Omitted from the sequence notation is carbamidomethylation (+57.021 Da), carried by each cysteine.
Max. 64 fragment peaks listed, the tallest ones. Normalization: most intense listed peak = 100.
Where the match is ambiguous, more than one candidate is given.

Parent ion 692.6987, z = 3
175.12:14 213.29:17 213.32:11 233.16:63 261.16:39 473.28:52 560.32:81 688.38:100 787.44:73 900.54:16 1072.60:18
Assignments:
ion	m/z
y1	175.12
y5	473.28
y6	560.32
y7	688.38
y8	787.44
y9	900.54
y11	1072.60
b2	261.16
a2	233.16
Proposed sequence: FLSPEMEAVTALVQSGAVAR (90%)
Modified residues: none | Chemical formula: C91H150N24O29S | Explained intensity: 94% | Source protein: Histidine ammonia-lyase (hutH, A0AAJ6ANP9) | Order not fixed by the main ion series: F1-L2, S3-V9, T10-A11, G16-A19

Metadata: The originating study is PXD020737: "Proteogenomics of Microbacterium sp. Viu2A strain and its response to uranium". The material is from Microbacterium sp. Sample conditions: strain: Viu2A. Enzyme: trypsin. Instrument used: Q Exactive HF.